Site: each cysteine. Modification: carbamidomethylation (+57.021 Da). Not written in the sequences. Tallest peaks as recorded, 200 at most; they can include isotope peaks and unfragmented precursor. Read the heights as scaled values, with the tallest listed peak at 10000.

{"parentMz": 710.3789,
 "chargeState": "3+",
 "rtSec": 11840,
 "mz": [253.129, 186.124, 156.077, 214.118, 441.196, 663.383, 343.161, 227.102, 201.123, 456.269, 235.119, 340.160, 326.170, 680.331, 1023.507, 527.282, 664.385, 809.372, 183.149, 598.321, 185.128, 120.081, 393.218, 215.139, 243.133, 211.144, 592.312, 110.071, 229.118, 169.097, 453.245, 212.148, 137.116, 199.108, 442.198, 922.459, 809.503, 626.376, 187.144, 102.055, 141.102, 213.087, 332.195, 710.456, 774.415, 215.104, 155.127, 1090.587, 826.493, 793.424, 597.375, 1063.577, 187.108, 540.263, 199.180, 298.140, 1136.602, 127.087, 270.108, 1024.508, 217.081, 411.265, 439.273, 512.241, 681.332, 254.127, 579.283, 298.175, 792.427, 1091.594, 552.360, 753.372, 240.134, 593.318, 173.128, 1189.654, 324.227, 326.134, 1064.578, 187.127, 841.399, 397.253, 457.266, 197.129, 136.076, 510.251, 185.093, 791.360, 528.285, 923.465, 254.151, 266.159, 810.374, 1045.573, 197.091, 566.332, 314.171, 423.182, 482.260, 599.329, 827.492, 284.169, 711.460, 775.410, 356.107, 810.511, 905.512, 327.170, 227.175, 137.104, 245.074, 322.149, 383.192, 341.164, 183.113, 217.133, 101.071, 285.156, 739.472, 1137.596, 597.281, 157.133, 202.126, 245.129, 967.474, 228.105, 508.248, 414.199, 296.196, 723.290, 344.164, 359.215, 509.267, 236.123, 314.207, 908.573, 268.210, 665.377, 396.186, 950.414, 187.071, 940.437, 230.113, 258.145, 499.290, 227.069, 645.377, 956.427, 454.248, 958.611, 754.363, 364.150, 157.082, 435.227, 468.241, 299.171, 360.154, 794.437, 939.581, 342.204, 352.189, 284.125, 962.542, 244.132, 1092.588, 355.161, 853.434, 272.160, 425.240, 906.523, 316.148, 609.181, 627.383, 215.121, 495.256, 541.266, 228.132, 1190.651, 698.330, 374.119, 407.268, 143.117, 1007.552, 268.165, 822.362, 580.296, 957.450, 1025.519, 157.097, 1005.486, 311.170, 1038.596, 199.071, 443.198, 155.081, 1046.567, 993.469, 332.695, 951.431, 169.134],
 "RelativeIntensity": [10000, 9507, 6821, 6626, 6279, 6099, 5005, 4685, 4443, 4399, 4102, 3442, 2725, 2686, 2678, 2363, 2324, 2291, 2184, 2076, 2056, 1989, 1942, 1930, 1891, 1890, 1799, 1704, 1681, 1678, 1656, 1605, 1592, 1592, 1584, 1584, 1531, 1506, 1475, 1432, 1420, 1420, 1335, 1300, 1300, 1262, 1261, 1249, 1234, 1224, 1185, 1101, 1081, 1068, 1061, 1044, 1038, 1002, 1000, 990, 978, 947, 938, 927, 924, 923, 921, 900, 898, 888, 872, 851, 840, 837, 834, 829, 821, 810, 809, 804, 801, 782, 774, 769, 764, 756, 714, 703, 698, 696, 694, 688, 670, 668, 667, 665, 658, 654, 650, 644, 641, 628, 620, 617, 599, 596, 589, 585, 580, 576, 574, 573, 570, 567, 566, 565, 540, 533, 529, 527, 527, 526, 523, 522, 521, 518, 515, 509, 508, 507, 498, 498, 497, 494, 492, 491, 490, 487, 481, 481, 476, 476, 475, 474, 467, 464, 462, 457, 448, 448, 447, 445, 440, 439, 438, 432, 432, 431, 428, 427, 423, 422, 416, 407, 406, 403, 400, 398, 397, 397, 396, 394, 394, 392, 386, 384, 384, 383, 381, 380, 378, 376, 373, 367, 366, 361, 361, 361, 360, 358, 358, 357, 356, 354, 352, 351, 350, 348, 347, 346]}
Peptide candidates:
1. NVELAPEVDVGTLEPLLSPH (99%)
Chemical formula: C95H153N23O32
Monoisotopic mass: 2128.1052 Da
Precursor error: +4.5 ppm
Protein match: Exocyst complex component 3 (EXOC3, O60645)
Location: 355-374
Precursor neutral mass: 2128.115 Da
Order not shown by the fragments: N1-V2, L4-A5, P6-E7, V8-D9, G11-T12
Annotated peaks: {"102.06": "imm(E)", "110.07": "imm(H)", "156.08": "y1", "157.08": "y1 13C", "186.12": "a2", "187.13": "a2 13C", "197.09": "b2-NH3", "214.12": "b2", "215.12": "b2 13C", "235.12": "y2-H2O", "236.12": "y2-H2O 13C", "240.13": "int. VGT-H2O", "253.13": "y2", "254.15": "int. GTL-H2O", "258.15": "int. VGT", "272.16": "int. GTL", "296.20": "int. LLS-H2O", "298.14": "int. APE", "298.18": "int. LSP", "314.17": "int. ELA", "314.21": "int. LLS", "322.15": "y3-H2O", "324.23": "int. PLL", "326.13": "b3-NH3", "326.17": "int. PEV", "327.17": "int. PEV 13C", "332.20": "y6²⁺", "332.70": "y6²⁺ 13C", "340.16": "y3", "341.16": "y3 13C", "342.20": "int. VEL", "343.16": "b3", "344.16": "b3 13C", "441.20": "int. PEVD", "442.20": "int. PEVD 13C", "443.20": "int. PEVD 13C2", "453.25": "y4", "454.25": "y4 13C", "499.29": "a5", "509.27": "b5-H2O", "510.25": "b5-NH3", "527.28": "b5", "528.29": "b5 13C", "540.26": "int. PEVDV", "541.27": "int. PEVDV 13C", "566.33": "y5", "645.38": "y6-H2O", "663.38": "y6", "664.39": "y6 13C", "753.37": "b7", "774.42": "y7-H2O", "792.43": "y7", "905.51": "y8", "906.52": "y8 13C", "967.47": "b9", "1045.57": "y10-H2O", "1046.57": "y10-H2O 13C", "1063.58": "y10", "1064.58": "y10 13C"}

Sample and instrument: Taxonomy: Homo sapiens. Fragmented using HCD.